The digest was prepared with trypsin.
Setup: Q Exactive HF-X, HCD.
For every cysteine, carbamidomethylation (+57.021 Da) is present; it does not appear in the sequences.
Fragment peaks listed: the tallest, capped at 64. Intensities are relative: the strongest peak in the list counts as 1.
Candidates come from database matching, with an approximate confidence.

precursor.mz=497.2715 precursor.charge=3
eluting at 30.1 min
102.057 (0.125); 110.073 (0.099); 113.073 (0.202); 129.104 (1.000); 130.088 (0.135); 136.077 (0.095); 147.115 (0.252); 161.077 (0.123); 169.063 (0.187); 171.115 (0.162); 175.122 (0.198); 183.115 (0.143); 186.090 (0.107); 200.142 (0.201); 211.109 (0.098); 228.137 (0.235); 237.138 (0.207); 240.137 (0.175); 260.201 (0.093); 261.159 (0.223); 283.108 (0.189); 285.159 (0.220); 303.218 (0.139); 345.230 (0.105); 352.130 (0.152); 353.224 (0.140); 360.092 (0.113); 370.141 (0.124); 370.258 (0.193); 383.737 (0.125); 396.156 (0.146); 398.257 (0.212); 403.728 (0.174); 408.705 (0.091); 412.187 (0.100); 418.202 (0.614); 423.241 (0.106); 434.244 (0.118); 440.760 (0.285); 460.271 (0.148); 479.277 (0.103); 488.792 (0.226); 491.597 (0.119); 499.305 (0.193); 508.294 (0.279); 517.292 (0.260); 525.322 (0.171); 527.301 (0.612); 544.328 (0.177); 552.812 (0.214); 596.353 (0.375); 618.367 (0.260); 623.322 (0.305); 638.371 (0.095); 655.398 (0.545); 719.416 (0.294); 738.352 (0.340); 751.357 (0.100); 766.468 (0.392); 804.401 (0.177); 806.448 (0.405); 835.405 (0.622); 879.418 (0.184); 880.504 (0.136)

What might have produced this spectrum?
RAGIEKPDDYVAR (confidence 0.99)

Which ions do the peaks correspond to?
102.057 is imm(E); 136.077 is imm(Y); 175.122 is y1; 345.230 is y3; 370.258 is a4; 398.257 is b4; 418.202 is y7++; 434.244 is b8++; 491.597 is p-NH3+++; 499.305 is a5; 508.294 is y4; 527.301 is b5; 623.322 is y5; 638.371 is b6-NH3; 655.398 is b6; 738.352 is y6; 835.405 is y7